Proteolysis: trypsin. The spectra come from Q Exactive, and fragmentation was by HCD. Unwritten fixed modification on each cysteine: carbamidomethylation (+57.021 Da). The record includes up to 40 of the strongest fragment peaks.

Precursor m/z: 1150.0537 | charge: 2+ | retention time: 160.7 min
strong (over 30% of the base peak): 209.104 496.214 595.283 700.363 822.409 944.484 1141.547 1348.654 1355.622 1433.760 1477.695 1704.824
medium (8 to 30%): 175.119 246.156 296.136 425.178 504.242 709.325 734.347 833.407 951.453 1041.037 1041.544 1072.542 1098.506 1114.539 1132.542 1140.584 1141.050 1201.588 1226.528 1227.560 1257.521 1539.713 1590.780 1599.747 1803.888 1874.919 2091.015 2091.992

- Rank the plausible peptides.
  AHSEAVNIEFEQPFPVEEAR
Confidence in the match: 99%
Also possible: -

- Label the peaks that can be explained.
  y(1)+ +R 175.119, y(2)+ +A 246.156, y(4)+ +EE 504.242, y(6)+ +PV 700.363, y(8)+ +PF 944.484, y(9)+ +Q 1072.542, y(10)+ +E 1201.588, y(11)+ +F 1348.654, y(12)+ +E 1477.695, y(13)+ +I 1590.780, y(14)+ +N 1704.824, y(15)+ +V 1803.888, y(16)+ +A 1874.919, y(18)+ +SE 2091.015, y(19)++ +H 1114.539, b(2)+ +AH 209.104, b(3)+ +S 296.136, b(4)+ +E 425.178, b(5)+ +A 496.214, b(6)+ +V 595.283, b(7)+ +N 709.325, b(8)+ +I 822.409, b(9)+ +E 951.453, b(11)+ +FE 1227.560, b(12)+ +Q 1355.622, b(14)+ +PF 1599.747, parent-H2O++ 1141.050, parent-NH3++ 1141.547

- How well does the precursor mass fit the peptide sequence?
  m/z (calc) = 1150.0531; error = +0.5 ppm.

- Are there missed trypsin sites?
  Missed sites: 0.

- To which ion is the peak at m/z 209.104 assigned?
  The m/z 209.104 peak is b(2)+, meaning the first 2 residues (AH), charge 1+.

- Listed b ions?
  b2, b3, b4, b5, b6, b7, b8, b9, b11, b12 and b14.